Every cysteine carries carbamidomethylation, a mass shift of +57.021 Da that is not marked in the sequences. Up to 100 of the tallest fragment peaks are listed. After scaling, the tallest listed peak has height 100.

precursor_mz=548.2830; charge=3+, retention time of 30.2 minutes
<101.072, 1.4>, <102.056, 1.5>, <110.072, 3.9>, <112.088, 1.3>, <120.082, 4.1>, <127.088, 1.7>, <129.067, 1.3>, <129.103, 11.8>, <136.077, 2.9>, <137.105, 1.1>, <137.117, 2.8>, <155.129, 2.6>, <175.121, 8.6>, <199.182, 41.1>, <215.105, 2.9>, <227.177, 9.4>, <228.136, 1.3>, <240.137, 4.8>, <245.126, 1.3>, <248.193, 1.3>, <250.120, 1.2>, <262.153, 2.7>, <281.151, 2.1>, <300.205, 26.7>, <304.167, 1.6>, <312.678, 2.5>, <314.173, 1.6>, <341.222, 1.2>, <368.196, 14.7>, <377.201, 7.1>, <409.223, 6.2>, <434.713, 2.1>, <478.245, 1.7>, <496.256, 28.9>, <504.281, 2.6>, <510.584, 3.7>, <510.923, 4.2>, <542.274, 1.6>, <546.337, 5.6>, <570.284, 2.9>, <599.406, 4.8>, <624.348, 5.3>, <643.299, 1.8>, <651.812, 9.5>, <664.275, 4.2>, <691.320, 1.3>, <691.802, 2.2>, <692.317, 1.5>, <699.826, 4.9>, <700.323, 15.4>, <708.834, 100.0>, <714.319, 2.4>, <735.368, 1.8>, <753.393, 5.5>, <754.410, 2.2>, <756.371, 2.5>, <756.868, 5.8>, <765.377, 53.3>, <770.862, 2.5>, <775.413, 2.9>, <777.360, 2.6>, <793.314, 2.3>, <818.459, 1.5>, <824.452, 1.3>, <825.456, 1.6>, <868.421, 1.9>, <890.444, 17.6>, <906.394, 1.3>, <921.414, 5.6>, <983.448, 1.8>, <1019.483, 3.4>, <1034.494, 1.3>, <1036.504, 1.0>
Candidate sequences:
1. IINYRDDEKSFSR 99%
Calculated monoisotopic mass: 1641.8111 Da
Share of listed intensity explained: 77%
Protein match: Ubiquitin carboxyl-terminal hydrolase 7 (USP7, Q93009)
Protein positions: 140-152
Assignments: 102.06 is imm E, 112.09 is imm R-NH3, 120.08 is imm F, 136.08 is imm Y, 175.12 is y1, 199.18 is a2, 227.18 is b2, 228.14 is int IN, 245.13 is y2-NH3, 262.15 is y2, 304.17 is y5-NH3^2, 312.68 is y5^2, 341.22 is b3, 368.20 is y6-H2O^2, 377.20 is y6^2, 409.22 is y3, 434.71 is y7^2, 478.25 is y4-H2O, 496.26 is y4, 504.28 is b4, 510.58 is y12^3, 510.92 is y12^3 M+1, 542.27 is precursor-H2O^3, 570.28 is y9^2, 624.35 is y5, 643.30 is y10-NH3^2, 651.81 is y10^2, 699.83 is y11-H2O^2, 700.32 is y11-NH3^2, 708.83 is y11^2, 753.39 is y6, 756.37 is y12-H2O^2, 756.87 is y12-NH3^2, 765.38 is y12^2, 775.41 is b6, 868.42 is y7, 890.44 is b7, 983.45 is y8, 1019.48 is b8

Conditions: The sample material stems from Homo sapiens. Conditions of this sample: extract: whole proteome; method: triplex SILAC (light/medium/heavy), basic reversed-phase fractionation, Q Exactive; silac mix: light lenalidomide 1 uM, medium lenalidomide 10 uM, heavy DMSO; fraction: 02. The digest was prepared with trypsin. Precursor fragmentation: HCD.